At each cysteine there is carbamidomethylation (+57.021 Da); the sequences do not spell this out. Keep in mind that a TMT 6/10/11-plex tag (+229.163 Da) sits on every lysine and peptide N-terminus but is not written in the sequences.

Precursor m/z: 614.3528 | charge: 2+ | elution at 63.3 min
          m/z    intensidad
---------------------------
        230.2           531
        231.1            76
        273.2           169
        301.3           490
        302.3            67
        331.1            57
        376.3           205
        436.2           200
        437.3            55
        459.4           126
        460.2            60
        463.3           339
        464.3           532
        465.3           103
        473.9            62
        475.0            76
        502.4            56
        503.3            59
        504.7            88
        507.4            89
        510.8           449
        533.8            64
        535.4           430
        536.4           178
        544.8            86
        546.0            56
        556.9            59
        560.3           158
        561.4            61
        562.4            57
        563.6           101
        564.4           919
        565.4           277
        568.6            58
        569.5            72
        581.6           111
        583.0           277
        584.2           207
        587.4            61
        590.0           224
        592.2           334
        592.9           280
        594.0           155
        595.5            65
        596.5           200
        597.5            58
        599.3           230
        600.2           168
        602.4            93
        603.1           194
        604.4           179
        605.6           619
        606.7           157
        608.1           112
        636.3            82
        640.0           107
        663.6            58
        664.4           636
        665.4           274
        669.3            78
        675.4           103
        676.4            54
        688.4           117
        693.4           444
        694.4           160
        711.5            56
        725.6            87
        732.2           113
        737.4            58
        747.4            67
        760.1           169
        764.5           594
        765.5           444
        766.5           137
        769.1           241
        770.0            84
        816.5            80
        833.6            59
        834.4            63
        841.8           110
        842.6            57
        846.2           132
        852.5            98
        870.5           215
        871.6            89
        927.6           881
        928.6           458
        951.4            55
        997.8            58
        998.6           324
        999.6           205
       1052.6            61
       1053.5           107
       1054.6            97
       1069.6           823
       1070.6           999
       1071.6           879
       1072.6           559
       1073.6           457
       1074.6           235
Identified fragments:
376.3  y1
463.3  y2
564.4  y3
693.4  y4
764.5  y5
927.6  y6
301.3  b1
464.3  b2
535.4  b3
664.4  b4
852.5  b6
675.4  y4-H2O
834.4  b6-H2O
273.2  a1
436.2  a2
507.4  a3
737.4  a5
605.6  precursor-H2O 2+
465.3  b2 isotope
536.4  b3 isotope
565.4  y3 isotope
665.4  b4 isotope
694.4  y4 isotope
928.6  y6 isotope
Assignment: AYAETSK (confidence 99%)
Modified residues: only the fixed ones
Molecular formula: C49[13C]8H92N10[15N]2O17
Precursor error: -0.2 ppm
Matched intensity: 39%
Bond coverage: 6 of 6
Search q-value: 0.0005
Protein: Melanoma-associated antigen B2 (MAGEB2, O15479)
Protein positions: 279-285
Neutral mass: 1226.691 Da

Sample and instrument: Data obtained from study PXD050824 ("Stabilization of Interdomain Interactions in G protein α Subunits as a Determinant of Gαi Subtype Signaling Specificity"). The sample was sourced from Homo sapiens. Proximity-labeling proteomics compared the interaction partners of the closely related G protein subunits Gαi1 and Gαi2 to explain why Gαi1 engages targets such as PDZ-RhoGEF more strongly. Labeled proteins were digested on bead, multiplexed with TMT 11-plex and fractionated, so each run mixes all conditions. The digestion used trypsin. Measured on Orbitrap Fusion (CID). The fragment scans are low resolution (about ±0.5 m/z).